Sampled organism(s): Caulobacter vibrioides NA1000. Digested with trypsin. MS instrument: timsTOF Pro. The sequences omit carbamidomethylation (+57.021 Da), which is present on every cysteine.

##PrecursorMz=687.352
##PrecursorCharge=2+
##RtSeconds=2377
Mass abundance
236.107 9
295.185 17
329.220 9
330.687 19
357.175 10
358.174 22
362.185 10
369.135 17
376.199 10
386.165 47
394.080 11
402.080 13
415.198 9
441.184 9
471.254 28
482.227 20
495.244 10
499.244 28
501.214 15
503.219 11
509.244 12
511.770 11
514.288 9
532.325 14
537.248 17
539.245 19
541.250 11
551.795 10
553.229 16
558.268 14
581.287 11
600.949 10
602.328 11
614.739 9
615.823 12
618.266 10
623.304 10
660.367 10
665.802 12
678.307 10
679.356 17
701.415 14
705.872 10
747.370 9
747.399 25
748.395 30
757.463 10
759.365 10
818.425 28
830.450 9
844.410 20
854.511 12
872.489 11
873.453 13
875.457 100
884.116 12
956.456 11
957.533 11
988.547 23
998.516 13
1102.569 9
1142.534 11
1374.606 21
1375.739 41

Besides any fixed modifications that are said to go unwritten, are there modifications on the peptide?
No modifications to list.

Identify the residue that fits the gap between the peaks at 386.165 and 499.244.
The spacing comes out at 113.079. That corresponds to leucine or isoleucine (L/I), residue mass 113.084.

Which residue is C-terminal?
R, that is, arginine.

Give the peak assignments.
660.367 → y6
747.399 → y7 +S
818.425 → y8 +A
875.457 → y9 +G
988.547 → y10 +L
1102.569 → y11 +N
551.795 → y11 2+
386.165 → b4
499.244 → b5 +L
956.456 → b10
514.288 → y5-NH3
369.135 → b4-NH3
482.227 → b5-NH3
539.245 → b6-NH3
358.174 → a4
471.254 → a5

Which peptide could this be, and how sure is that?
PSSNLGASEISGVR
Certainty: almost certain, 99%
Runners-up: none found

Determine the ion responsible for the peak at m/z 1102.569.
At m/z 1102.569 the ion is y11, which denotes the last 11 residues (NLGASEISGVR), charge 1+.

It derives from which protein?
Imidazolonepropionase related amidohydrolase (CCNA_02051, A0A0H3C8U8), residues 80 to 93.